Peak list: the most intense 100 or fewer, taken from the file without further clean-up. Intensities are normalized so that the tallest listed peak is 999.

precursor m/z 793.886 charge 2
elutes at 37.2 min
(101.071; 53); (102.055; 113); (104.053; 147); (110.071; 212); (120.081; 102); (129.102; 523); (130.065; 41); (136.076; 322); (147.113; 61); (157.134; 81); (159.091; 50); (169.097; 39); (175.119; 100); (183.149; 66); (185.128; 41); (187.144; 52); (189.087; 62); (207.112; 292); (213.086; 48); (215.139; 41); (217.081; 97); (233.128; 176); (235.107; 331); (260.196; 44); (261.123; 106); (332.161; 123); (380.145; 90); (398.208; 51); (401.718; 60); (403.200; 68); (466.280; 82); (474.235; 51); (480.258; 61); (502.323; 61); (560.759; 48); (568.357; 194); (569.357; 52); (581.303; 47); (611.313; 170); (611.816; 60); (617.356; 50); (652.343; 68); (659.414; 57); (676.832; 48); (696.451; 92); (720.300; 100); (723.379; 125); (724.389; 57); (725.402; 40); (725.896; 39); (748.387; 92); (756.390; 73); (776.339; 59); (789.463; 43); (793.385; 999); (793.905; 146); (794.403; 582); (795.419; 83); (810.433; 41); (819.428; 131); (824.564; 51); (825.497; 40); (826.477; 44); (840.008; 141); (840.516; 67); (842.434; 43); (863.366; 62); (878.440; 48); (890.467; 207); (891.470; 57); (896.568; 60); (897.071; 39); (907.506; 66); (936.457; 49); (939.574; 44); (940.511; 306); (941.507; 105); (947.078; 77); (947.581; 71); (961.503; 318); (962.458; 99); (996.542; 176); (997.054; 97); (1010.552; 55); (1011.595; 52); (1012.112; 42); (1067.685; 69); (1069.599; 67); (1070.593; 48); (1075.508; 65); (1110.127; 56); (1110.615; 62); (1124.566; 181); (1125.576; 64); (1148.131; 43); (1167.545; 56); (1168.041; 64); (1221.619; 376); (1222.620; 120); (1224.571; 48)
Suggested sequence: AYMPYAAAMDIEIK
Confidence in the match: very strong, 99%
Calculated mass: 1585.7520 Da; Explained intensity: 36%; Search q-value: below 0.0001; From protein: 3-dehydroquinate dehydratase (Amuc_1495, B2UL44); Taxon: Akkermansia muciniphila; Neutral mass: 1585.757 Da; Order taken from the database: A1-Y2, I11-E12
Peak assignments:
* 129.102 = y1-H2O
* 1221.619 = y11
* 235.107 = b2
* 136.076 = Imm-Y
* 961.503 = y9
* 207.112 = a2
* 890.467 = y8
* 1124.566 = y10
* 611.313 = y11^2
* 104.053 = Imm-M
* 819.428 = y7
* 332.161 = int(PYA)
* 1222.620 = y11 M+1
* 102.055 = Imm-E
* 748.387 = y6
* 403.200 = int(PYAA)
* 1125.576 = y10 M+1
* 502.323 = y4
* 147.113 = y1
* 611.816 = y11^2 M+1
* 891.470 = y8 M+1
* 474.235 = int(PYAAA)
* 617.356 = y5
* 676.832 = y12^2
* 260.196 = y2

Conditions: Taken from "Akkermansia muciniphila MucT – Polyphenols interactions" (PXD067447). Source species: Akkermansia muciniphila ATCC BAA-835. Experimental condition: strain: MucT (ATCC BAA-835); material: cells; medium: basal medium; treatment: vehicle control; time: 21 h. Cleaved with trypsin. Spectra from Orbitrap Exploris 480, fragmentation method HCD.